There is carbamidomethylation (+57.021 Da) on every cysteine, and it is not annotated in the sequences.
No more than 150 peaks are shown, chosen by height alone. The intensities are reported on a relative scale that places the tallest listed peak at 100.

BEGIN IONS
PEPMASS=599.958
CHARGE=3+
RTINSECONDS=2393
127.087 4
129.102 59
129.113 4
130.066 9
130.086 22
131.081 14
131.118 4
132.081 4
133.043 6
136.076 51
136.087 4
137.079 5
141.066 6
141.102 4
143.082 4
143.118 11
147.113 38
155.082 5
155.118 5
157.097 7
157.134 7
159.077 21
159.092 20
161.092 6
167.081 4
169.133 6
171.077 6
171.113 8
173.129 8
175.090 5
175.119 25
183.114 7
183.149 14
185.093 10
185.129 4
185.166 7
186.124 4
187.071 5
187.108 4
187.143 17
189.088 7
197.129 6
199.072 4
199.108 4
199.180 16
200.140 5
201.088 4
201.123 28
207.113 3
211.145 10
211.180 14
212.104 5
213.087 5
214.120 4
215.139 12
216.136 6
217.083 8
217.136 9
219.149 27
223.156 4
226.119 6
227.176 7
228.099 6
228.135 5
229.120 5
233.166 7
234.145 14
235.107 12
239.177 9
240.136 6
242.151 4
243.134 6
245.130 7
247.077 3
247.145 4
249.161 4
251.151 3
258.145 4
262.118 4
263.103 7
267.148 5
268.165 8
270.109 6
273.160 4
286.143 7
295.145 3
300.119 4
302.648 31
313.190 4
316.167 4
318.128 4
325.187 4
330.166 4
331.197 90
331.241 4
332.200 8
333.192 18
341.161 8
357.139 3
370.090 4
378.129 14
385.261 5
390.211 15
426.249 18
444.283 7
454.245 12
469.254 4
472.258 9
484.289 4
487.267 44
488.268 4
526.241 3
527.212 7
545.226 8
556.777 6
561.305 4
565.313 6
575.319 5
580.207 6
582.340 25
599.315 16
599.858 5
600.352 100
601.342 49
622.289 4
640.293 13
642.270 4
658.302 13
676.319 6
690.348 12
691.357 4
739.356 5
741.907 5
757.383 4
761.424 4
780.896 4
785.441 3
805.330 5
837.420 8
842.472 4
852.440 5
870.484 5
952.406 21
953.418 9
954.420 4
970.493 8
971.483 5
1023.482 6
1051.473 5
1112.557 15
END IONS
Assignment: TSETGSLVADFDMIPSK [99%]
Modifications: none
Molecular formula: C77H124N18O29S
Matched intensity: 24%
Backbone bonds with an ion: 11 of 16
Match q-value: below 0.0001
Labelled peaks:
129.102,y1-H2O
130.086,y1-NH3
147.113,y1
157.097,y3-H2O 2+
161.092,a2
171.077,b2-H2O
189.088,b2
216.136,y2-H2O
234.145,y2
240.136,int. GSL-H2O
258.145,int. GSL
300.119,b3-H2O
313.190,y3-H2O
318.128,b3
331.197,y3
332.200,y3 iso1
378.129,int. DFD
444.283,y4
545.226,b6-H2O
575.319,y5
658.302,b7-H2O
676.319,b7
690.348,y6
691.357,y6 iso1
757.383,b8-H2O
837.420,y7
1023.482,y9

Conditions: Sample organism: Echinococcus multilocularis. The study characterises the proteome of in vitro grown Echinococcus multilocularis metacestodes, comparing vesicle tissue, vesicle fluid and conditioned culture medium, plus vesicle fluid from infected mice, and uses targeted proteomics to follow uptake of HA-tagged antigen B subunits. Sample details: material: metacestode vesicle tissue; method: nanoLC C18, Q Exactive, data-dependent label-free. Digestion enzyme: trypsin. Acquired with HCD fragmentation.